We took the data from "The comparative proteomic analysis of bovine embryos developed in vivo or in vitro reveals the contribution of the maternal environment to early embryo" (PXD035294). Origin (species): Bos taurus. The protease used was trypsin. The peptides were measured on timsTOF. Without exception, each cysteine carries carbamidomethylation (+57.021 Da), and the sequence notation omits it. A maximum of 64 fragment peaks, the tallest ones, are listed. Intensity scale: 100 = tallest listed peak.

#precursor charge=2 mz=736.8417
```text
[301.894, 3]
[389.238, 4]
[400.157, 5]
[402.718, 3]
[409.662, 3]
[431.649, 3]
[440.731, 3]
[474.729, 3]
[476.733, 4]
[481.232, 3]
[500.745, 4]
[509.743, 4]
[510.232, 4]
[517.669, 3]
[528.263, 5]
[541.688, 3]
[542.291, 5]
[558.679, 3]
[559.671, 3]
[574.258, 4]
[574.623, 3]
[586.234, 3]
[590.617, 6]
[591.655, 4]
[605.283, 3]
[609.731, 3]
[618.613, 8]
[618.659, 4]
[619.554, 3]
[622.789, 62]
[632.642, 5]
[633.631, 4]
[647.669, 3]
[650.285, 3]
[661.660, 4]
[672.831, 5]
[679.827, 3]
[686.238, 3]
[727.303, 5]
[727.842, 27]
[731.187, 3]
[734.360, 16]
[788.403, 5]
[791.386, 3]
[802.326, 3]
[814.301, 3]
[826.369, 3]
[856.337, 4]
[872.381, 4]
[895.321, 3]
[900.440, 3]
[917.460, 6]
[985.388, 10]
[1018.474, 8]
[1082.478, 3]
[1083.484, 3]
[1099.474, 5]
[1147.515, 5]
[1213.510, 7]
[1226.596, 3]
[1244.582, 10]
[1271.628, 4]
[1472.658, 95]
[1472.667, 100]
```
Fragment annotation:
m/z 389.238: y3+
m/z 734.360: y6+
m/z 1018.474: y8+
m/z 509.743: y8++
m/z 1147.515: y9+
m/z 574.258: y9++
m/z 1244.582: y10+
m/z 622.789: y10++
m/z 826.369: b7+
m/z 1213.510: b10+
m/z 500.745: y8-H2O++
m/z 727.842: precursor-H2O++
m/z 727.303: internal PEHFSE
What it could be: {"EVPEHFSEEELK": "very strong"}
Chemical formula: C65H97N15O24
Calculated mass: 1471.6831 Da
Precursor mass error: -9.7 ppm
Explained intensity: 29%
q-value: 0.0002
Protein: tRNA methyltransferase 10 homolog C (TRMT10C, Q2KI45)
Measured neutral mass: 1471.669 Da